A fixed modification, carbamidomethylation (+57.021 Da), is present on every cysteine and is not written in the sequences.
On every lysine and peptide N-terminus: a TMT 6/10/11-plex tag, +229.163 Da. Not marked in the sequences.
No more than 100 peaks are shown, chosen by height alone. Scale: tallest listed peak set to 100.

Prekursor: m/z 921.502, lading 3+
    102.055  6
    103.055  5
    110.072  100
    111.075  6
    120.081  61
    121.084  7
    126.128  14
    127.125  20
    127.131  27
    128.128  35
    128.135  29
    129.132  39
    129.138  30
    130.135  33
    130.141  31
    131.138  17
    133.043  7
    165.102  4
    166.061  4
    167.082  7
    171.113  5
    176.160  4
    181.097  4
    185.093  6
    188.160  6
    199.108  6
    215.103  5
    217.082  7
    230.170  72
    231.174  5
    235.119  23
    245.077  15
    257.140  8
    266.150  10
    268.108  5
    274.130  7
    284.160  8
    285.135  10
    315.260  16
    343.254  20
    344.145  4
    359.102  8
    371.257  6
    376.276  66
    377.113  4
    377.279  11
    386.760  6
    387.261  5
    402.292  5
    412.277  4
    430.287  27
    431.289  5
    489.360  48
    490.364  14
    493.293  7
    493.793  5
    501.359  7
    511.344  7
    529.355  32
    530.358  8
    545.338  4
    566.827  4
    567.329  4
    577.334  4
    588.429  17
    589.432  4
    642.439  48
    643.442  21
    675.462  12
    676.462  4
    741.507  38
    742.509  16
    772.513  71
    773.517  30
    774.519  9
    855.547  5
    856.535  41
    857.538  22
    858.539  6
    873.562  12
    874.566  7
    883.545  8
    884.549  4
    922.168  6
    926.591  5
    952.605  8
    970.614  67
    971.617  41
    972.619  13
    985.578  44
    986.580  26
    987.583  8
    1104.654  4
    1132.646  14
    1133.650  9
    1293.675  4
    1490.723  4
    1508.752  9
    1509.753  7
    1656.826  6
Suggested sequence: LSVLVDEFCSEFHPTPSVLK (firm, 99%)
Modifications: only the fixed ones
Formula: C121[13C]8H202N26[15N]2O36S
Intensity explained: 94%
Bond coverage: 16 of 19
Protein match: Mitofusin-1 (Mfn1, Q811U4)
Neutral mass: 2761.484 Da
Explained peaks: 376.276 y1 +K, 489.360 y2 +L, 588.429 y3 +V, 675.462 y4 +S, 772.513 y5 +P, 386.760 y5^2+, 873.562 y6 +T, 970.614 y7 +P, 343.254 b1 +L, 430.287 b2 +S, 529.355 b3 +V, 642.439 b4 +L, 741.507 b5 +V, 856.535 b6 +D, 985.578 b7 +E, 1132.646 b8 +F, 1508.752 b11 +CSE, 855.547 y6-H2O, 952.605 y7-H2O, 545.338 y8-H2O^2+, 412.277 b2-H2O, 511.344 b3-H2O, 315.260 a1, 402.292 a2, 501.359 a3, 1104.654 a8, 167.082 int PS-H2O, 171.113 int PT-CO, 181.097 int PT-H2O, 185.093 int PS, 199.108 int PT, 215.103 int VD, 217.082 int SE, 235.119 int HP, 245.077 int DE, 257.140 int FH-CO, 266.150 int PSV-H2O, 284.160 int PSV, 285.135 int FH, 344.145 int VDE, 359.102 int CSE-H2O, 377.113 int CSE, 102.055 imm. E, 110.072 imm. H, 120.081 imm. F, 133.043 imm. C(cam), 230.170 intact tag, 126.128 reporter, 127.125 reporter, 127.131 reporter, 128.128 reporter, 128.135 reporter, 129.132 reporter, 129.138 reporter, 130.135 reporter, 130.141 reporter, 131.138 reporter, 111.075 imm. H M+1, 121.084 imm. F M+1, 231.174 intact tag M+1, 377.279 y1 M+1, 387.261 y5^2+ M+1, 431.289 b2 M+1, 490.364 y2 M+1, 530.358 b3 M+1, 589.432 y3 M+1, 643.442 b4 M+1, 676.462 y4 M+1, 742.509 b5 M+1, 773.517 y5 M+1, 774.519 y5 M+2, 857.538 b6 M+1, 858.539 b6 M+2, 874.566 y6 M+1, 971.617 y7 M+1, 972.619 y7 M+2, 986.580 b7 M+1, 987.583 b7 M+2, 1133.650 b8 M+1, 1509.753 b11 M+1

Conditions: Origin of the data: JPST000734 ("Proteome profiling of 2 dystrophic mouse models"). The sample analysed here came from Mus musculus. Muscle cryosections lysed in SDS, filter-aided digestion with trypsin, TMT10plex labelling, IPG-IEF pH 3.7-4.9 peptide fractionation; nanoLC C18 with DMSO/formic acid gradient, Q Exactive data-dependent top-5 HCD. Experimental condition: strain: C57BL/6 background; material: tibialis anterior muscle; health: mixed: healthy and Duchenne muscular dystrophy models; time: 16 weeks of age; multiplexed genotypes: wild type, mdx, mdx52 (3 mice each); fraction: IEF fraction 63. Protease: trypsin. Fragment spectra were generated by HCD and measured on Q Exactive.